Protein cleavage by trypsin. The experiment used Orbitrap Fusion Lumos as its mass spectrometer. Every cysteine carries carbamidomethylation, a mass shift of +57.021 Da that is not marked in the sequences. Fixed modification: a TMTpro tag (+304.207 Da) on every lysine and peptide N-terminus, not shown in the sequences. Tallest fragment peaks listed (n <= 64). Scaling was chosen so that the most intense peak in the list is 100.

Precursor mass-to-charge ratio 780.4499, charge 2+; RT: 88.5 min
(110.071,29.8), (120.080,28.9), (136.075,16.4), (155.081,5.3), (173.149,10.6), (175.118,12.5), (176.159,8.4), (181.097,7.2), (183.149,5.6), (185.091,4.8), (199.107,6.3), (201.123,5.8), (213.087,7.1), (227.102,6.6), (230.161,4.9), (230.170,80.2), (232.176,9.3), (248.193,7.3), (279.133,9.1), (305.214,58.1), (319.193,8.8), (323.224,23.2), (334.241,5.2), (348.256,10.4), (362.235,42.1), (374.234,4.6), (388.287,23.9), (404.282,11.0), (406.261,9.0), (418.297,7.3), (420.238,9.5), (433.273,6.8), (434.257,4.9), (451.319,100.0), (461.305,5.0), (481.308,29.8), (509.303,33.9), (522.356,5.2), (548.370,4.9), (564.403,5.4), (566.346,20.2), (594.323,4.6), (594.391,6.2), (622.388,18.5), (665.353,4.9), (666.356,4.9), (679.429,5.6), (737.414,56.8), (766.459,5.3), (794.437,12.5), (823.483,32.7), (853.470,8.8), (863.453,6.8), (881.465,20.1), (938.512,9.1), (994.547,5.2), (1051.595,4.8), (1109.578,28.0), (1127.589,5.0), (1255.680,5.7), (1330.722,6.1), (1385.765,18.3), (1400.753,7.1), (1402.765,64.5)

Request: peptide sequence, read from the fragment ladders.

The precursor at m/z 780.4499, charge 2+, has a neutral mass of 1558.885 Da.

y series read C-terminus first; origin at water plus a proton (19.018):
y1 451.319: +432.301 = K(+304.21)
y2 566.346: +115.027 = D
y3 679.429: +113.083 = L/I
y4 766.459: +87.030 = S
y5 823.483: +57.024 = G
y6 938.512: +115.029 = D
y7 1051.595: +113.083 = L/I
Taking the last y ion from MH+ leaves 508.30 = maybe F + G, after taking off the terminal +304.21; order not shown

b ladder as read from the N-terminus, with a proton (1.007) as the base:
b1 362.235: +361.228 = G with the terminal +304.21
b2 509.303: +147.068 = F
b3 622.388: +113.085 = L/I
b4 737.414: +115.026 = D
b5 794.437: +57.023 = G
b6 881.465: +87.028 = S
b7 994.547: +113.082 = L/I
b8 1109.578: +115.031 = D
Spacing between the final b ion and MH+ minus water: 432.30 = K(+304.21)

GFLDGSLDK is the matched peptide, and its calculated mass is 1558.885 Da. Note that the steps do not separate L from I.

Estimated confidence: 99%
Fragment annotation: 451.319 y1; 566.346 y2; 679.429 y3; 766.459 y4; 823.483 y5; 938.512 y6; 1051.595 y7; 362.235 b1; 509.303 b2; 622.388 b3; 737.414 b4; 794.437 b5; 881.465 b6; 994.547 b7; 1109.578 b8; 863.453 b6-18; 334.241 a1; 481.308 a2; 594.391 a3; 853.470 a6; 201.123 SL internal; 120.080 F immonium; 305.214 cleaved tag